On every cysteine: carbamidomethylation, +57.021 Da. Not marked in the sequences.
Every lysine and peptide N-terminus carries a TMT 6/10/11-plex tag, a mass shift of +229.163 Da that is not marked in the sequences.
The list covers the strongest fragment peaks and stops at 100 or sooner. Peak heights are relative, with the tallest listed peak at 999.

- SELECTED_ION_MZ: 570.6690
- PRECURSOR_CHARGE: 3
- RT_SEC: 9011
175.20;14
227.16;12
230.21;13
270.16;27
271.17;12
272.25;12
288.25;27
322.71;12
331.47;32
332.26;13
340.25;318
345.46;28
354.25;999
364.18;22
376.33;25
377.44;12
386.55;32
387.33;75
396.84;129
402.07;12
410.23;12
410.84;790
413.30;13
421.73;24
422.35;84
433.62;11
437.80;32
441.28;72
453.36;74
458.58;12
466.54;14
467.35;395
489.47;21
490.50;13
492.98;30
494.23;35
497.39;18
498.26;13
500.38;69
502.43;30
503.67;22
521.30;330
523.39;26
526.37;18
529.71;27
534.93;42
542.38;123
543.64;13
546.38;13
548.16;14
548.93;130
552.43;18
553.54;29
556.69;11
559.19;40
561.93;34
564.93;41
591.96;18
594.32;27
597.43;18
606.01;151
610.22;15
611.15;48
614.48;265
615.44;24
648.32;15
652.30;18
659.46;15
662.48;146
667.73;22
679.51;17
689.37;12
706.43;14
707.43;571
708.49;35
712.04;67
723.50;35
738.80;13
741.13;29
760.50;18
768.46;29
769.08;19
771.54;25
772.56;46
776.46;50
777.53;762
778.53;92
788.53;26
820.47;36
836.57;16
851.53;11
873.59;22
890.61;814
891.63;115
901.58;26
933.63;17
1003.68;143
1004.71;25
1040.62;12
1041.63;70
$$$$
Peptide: PNEHILYNLVLR
Reliability: 0.99
Other candidates: none
Formula: C76[13C]4H129N20[15N]O20
Precursor mass error: +1.4 ppm
Share of listed intensity explained: 71%
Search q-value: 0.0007
From protein: FHF complex subunit HOOK interacting protein 2A (FHIP2A, Q5W0V3)
Position in protein: 482-493
Taxon: Homo sapiens
What each peak is:
  288.25 y2
  354.25 b4²⁺
  387.33 y3
  410.84 b5²⁺
  441.28 b2
  467.35 b6²⁺
  500.38 y4
  502.43 y8²⁺
  542.38 a3
  548.93 b7²⁺
  606.01 b8²⁺
  614.48 y5
  615.44 y5 iso1
  662.48 b9²⁺
  707.43 b4
  708.49 b4 iso1
  712.04 b10²⁺
  768.46 b11²⁺
  777.53 y6
  778.53 y6 iso1
  820.47 b5
  873.59 y7-NH3
  890.61 y7
  891.63 y7 iso1
  1003.68 y8
  1004.71 y8 iso1

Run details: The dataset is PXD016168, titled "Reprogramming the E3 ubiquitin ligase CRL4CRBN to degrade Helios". The analysed material came from Homo sapiens. Proteins were proteolysed with trypsin. The peptide ions were fragmented by CID; the mass spectrometer was Orbitrap Fusion Lumos. Fragment m/z values are accurate only to about 0.5.